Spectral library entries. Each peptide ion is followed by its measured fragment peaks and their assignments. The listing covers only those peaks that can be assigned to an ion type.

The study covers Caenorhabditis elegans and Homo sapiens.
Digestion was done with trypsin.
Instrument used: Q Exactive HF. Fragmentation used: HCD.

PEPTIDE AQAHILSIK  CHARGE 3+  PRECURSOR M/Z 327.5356
- 74.061|4 (y1++)
- 84.045|8 (immonium Q-NH3)
- 84.081|48 (immonium K-NH3)
- 86.097|100 (immonium L/I)
- 101.072|5 (immonium Q)
- 110.072|44 (immonium H)
- 129.102|56 (y1-H2O)
- 130.086|59 (y1-NH3)
- 147.113|78 (y1)
- 172.108|6 (a2)
- 182.093|6 (b2-H2O)
- 183.076|14 (b2-NH3)
- 200.103|9 (b2)
- 260.197|14 (y2)
- 296.196|8 (int(ILS-H2O))
- 314.206|5 (int(ILS))
- 322.188|9 (int(AHI))
- 337.162|5 (int(QAH))
- 347.229|19 (y3)
- 355.732|18 (y6++)
- 391.252|7 (y7++)
- 408.197|4 (b4)
- 446.274|4 (y8-H2O++)
- 446.768|13 (y8-NH3++)
- 451.265|4 (int(HILS))
- 460.313|15 (y4)
- 573.398|13 (y5)
- 710.456|3 (y6)
Confidence in the match: high, 99%